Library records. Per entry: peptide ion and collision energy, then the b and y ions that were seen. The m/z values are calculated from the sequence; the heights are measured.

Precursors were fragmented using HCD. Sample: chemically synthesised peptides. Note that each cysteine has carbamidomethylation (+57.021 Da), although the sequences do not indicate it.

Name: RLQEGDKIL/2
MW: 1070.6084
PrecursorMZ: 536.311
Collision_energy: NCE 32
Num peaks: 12
132.102 30 y1
245.186 150 y2
270.192 60 b2
373.281 20 y3
398.251 130 b3
414.222 60 b7 2+
470.764 839 b8 2+
527.294 210 b4
584.315 150 b5
699.342 999 b6
827.437 949 b7
940.521 40 b8

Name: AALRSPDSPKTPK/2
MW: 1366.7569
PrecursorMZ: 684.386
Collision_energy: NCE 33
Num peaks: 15
147.113 130 y1
244.166 999 y2
345.213 240 y3
412.267 70 b4
499.299 40 b5
512.283 20 b10 2+
562.807 450 b11 2+
570.361 40 y5
611.333 40 b12 2+
657.393 150 y6
711.378 430 b7
798.410 230 b8
956.505 40 y9
1023.558 370 b10
1124.606 390 b11

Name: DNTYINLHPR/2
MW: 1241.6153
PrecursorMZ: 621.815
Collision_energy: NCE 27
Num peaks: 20
175.119 60 y1
230.077 410 b2
272.172 969 y2
318.682 20 y5 2+
331.125 480 b3
375.224 60 y6 2+
409.231 529 y3
456.756 190 y7 2+
494.188 200 b4
507.280 380 y8 2+
522.315 200 y4
564.301 180 y9 2+
607.272 90 b5
636.358 989 y5
721.315 50 b6
749.442 999 y6
834.399 130 b7
912.505 609 y7
971.458 240 b8
1013.553 250 y8